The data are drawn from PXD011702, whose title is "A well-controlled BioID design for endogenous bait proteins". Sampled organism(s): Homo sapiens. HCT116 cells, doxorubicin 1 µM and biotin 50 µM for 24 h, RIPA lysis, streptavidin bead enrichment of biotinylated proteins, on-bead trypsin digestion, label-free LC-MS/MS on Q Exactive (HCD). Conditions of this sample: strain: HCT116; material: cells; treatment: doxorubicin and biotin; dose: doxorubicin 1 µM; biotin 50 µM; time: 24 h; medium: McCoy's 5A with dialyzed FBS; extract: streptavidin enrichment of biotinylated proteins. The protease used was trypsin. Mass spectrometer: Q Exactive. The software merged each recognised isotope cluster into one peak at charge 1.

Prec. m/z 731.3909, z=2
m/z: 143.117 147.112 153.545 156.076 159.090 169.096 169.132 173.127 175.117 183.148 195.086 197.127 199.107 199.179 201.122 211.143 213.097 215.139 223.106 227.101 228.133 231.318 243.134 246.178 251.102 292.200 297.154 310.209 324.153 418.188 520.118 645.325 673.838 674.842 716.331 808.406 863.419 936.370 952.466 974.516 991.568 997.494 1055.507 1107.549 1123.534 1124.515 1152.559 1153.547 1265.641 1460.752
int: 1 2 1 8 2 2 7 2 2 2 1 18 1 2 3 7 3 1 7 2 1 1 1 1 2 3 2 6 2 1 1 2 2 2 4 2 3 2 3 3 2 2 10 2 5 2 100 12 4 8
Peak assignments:
156.076 → y1 +H
213.097 → y2 +G
716.331 → y6
1055.507 → y9 +PEL
1152.559 → y10 +P
1265.641 → y11 +L
197.127 → b2 +VP
310.209 → b3 +L
195.086 → y2-18
292.200 → b3-18
169.132 → a2
183.148 → int PL-28
199.107 → int PE-28
211.143 → int PL
215.139 → int EL-28
227.101 → int PE
243.134 → int EL
324.153 → int PPE
Interpretation: VPLPPELVEQFGH
Confidence in the match: 0.99
PTMs: none; Mass error: +0.6 ppm; Backbone bonds with an ion: 6 of 12; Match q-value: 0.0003; Organism: Homo sapiens; Measured neutral mass: 1460.767 Da; Specificity: one end was not made by the enzyme; Order not fixed by the main ion series: V1-P2, P5-L7, V8-F11